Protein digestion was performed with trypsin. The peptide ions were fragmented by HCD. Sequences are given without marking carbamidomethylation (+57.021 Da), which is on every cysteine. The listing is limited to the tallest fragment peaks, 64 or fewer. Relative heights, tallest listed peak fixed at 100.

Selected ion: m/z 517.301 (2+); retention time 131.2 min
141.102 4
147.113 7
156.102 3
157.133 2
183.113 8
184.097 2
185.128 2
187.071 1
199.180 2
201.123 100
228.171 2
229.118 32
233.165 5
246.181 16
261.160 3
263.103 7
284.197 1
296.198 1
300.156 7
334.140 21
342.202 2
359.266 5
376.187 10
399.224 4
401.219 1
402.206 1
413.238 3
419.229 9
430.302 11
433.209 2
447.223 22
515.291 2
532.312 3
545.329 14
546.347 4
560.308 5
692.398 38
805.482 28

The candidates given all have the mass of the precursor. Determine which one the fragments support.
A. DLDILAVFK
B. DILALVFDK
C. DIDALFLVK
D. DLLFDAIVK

DLLFDAIVK (D).

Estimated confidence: firm, 99%
Assigned peaks: 147.113 = y(1); 157.133 = int AI-CO; 185.128 = int AI; 187.071 = int DA; 201.123 = a(2); 228.171 = y(2)-H2O; 229.118 = b(2); 233.165 = int LF-CO; 246.181 = y(2); 261.160 = int LF; 263.103 = int FD; 284.197 = int AIV; 300.156 = int DAI; 334.140 = int FDA; 342.202 = b(3); 359.266 = y(3); 376.187 = int LFD; 399.224 = int DAIV; 430.302 = y(4); 447.223 = int LFDA; 545.329 = y(5); 692.398 = y(6); 805.482 = y(7)